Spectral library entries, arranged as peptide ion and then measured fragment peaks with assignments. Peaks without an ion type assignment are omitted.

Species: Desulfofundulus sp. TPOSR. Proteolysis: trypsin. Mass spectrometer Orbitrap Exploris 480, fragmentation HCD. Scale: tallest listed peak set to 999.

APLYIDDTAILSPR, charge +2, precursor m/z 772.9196
m/z 136.077: 575 (imm(Y))
m/z 141.103: 458 (a2+)
m/z 169.098: 774 (b2+)
m/z 175.120: 640 (y1+)
m/z 282.183: 355 (b3+)
m/z 374.212: 281 (int PLY)
m/z 417.253: 236 (a4+)
m/z 445.249: 365 (b4+)
m/z 737.400: 253 (y13++)
m/z 757.471: 228 (y7+)
m/z 872.486: 750 (y8+)
m/z 987.511: 999 (y9+)
m/z 1100.594: 909 (y10+)
m/z 1263.678: 785 (y11+)
m/z 1376.742: 268 (y12+)
P(correct): 0.99

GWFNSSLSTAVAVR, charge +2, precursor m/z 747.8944
m/z 120.081: 604 (imm(F))
m/z 159.093: 127 (imm(W))
m/z 175.120: 236 (y1+)
m/z 201.125: 57 (int SL)
m/z 202.083: 50 (int NS)
m/z 216.114: 396 (a2+)
m/z 244.109: 999 (b2+)
m/z 262.120: 151 (int FN)
m/z 274.189: 59 (y2+)
m/z 345.227: 272 (y3+)
m/z 349.154: 97 (int FNS)
m/z 391.177: 131 (b3+)
m/z 444.297: 117 (y4+)
m/z 515.330: 146 (y5+)
m/z 616.381: 232 (y6+)
m/z 703.413: 912 (y7+)
m/z 739.377: 54 (p-NH3++)
m/z 816.503: 506 (y8+)
m/z 903.531: 717 (y9+)
m/z 972.560: 75 (y10-H2O+)
m/z 990.563: 750 (y10+)
m/z 1087.576: 167 (y11-NH3+)
m/z 1104.607: 832 (y11+)
m/z 1233.669: 56 (y12-H2O+)
m/z 1234.654: 152 (y12-NH3+)
m/z 1251.680: 437 (y12+)
P(correct): 0.99